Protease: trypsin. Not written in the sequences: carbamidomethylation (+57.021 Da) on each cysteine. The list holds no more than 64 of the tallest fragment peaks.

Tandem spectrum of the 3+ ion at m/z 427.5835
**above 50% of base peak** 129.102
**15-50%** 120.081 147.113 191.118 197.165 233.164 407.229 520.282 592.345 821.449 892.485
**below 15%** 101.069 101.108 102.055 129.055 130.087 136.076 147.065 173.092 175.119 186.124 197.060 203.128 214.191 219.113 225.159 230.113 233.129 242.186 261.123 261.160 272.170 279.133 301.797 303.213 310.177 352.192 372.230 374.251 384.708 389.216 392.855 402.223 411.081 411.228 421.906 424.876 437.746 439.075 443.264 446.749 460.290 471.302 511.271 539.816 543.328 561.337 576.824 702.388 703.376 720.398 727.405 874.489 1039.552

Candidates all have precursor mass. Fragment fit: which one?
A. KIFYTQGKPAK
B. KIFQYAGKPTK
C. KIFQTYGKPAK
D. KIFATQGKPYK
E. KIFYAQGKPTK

(D)
Ion types: b and y; matched: 7 for A, 7 for B, 7 for C, 15 for D and 7 for E.

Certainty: firm, 99%
Assigned peaks: 101.108 = a1, 120.081 = immonium F, 129.102 = y1-H2O, 130.087 = y1-NH3, 136.076 = immonium Y, 147.113 = y1, 173.092 = internal-AT, 186.124 = b3-H2O 2+, 191.118 = internal-FA-CO, 214.191 = a2, 219.113 = internal-FA, 225.159 = b2-NH3, 230.113 = internal-TQ, 233.129 = internal-PY-CO, 233.164 = internal-IF-CO, 242.186 = b2, 261.123 = internal-PY, 261.160 = internal-IF, 272.170 = b5-H2O 2+, 310.177 = y2, 352.192 = y6-NH3 2+, 372.230 = b3-NH3, 389.216 = y3-H2O, 402.223 = y7-H2O 2+, 407.229 = y3, 411.228 = y7 2+, 421.906 = precursor-NH3 3+, 437.746 = y8-H2O 2+, 443.264 = b4-NH3, 446.749 = y8 2+, 460.290 = b4, 511.271 = y9-H2O 2+, 520.282 = y9 2+, 543.328 = b5-H2O, 561.337 = b5, 576.824 = y10 2+, 592.345 = y5, 703.376 = y6-NH3, 720.398 = y6, 821.449 = y7, 874.489 = y8-H2O, 892.485 = y8, 1039.552 = y9